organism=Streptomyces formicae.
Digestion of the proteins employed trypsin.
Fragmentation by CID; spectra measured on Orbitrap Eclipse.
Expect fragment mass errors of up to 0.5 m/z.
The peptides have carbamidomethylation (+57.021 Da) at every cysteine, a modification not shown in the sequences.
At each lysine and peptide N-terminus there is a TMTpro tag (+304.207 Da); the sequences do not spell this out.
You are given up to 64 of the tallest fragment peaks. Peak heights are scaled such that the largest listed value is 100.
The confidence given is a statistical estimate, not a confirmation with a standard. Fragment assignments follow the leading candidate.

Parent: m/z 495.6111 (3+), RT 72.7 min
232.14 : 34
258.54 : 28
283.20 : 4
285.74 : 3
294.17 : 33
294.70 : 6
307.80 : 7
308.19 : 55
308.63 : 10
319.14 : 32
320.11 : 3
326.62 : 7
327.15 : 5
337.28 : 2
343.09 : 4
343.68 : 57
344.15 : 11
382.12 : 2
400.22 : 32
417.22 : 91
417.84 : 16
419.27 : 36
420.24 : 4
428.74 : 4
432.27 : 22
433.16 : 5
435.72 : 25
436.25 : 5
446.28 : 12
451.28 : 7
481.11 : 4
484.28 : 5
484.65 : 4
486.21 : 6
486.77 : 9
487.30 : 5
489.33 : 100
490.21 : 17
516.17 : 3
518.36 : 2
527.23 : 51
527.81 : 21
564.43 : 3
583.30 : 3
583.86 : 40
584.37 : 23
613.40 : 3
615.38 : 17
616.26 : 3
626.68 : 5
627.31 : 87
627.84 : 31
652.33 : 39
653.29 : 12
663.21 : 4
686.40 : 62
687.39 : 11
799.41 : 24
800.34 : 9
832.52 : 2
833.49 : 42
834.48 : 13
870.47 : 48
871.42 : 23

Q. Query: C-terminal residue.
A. R = arginine.

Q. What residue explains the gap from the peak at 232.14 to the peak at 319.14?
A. The spacing of 87.00 matches serine (S), whose residue mass is 87.03.

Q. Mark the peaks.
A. 232.14 -> y2 +GR, 319.14 -> y3 +S, 432.27 -> y4 +L, 489.33 -> y5 +G, 652.33 -> y6 +Y, 326.62 -> y6^2+, 799.41 -> y7 +F, 400.22 -> y7^2+, 870.47 -> y8 +A, 435.72 -> y8^2+, 419.27 -> b1 +N, 615.38 -> b3 +PV, 686.40 -> b4 +A, 833.49 -> b5 +F, 417.22 -> b5^2+, 527.23 -> b7^2+ +YG, 583.86 -> b8^2+ +L, 627.31 -> b9^2+ +S, 420.24 -> b1 isotope, 433.16 -> y4 isotope, 490.21 -> y5 isotope, 616.26 -> b3 isotope, 653.29 -> y6 isotope, 687.39 -> b4 isotope, 800.34 -> y7 isotope, 834.48 -> b5 isotope, 871.42 -> y8 isotope

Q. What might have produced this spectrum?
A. NPVAFYGLSGR
Reliability: confident, 99%